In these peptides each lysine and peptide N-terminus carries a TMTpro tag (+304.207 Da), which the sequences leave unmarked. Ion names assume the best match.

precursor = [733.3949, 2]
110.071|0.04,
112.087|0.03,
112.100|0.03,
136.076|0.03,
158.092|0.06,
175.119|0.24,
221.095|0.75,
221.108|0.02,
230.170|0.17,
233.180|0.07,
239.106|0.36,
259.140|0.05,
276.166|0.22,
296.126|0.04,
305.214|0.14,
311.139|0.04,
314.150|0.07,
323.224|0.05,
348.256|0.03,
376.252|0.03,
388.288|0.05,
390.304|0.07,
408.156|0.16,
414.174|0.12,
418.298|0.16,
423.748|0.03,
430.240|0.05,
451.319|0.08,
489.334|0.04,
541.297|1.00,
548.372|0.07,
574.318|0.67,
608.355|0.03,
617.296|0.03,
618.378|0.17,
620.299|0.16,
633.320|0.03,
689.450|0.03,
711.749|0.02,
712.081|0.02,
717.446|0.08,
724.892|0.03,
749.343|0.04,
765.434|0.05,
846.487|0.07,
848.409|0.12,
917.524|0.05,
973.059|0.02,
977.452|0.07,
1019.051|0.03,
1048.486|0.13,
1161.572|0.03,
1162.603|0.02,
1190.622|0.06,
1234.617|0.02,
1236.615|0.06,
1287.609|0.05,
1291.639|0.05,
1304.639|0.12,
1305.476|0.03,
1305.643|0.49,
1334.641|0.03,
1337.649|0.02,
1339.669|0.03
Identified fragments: 112.087 (Imm-R-NH3), 158.092 (y1-NH3), 175.119 (y1), 259.140 (y2-NH3), 276.166 (y2), 305.214 (whole tag), 390.304 (a1), 418.298 (b1), 489.334 (b2), 618.378 (b3), 620.299 (y6), 689.450 (a4), 717.446 (b4), 749.343 (y7), 846.487 (b5), 848.409 (y8), 917.524 (b6), 977.452 (y9), 1048.486 (y10), 1190.622 (b9)
Peptide: LAEVEASGETR [very strong]
Modified residues: only the fixed ones
Formula: C55[13C]7H105N15[15N]2O23
Error: +0.5 ppm
Protein's organism: Mus musculus
Observed mass: 1464.775 Da

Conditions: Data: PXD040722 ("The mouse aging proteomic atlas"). This sample is of Mus musculus origin. The sample: strain: C57BL/6J; genotype: wild type; mixed in run: ages 6, 15, 24 and 30 months. Enzyme: trypsin. Note that the instrument was Orbitrap Fusion Lumos.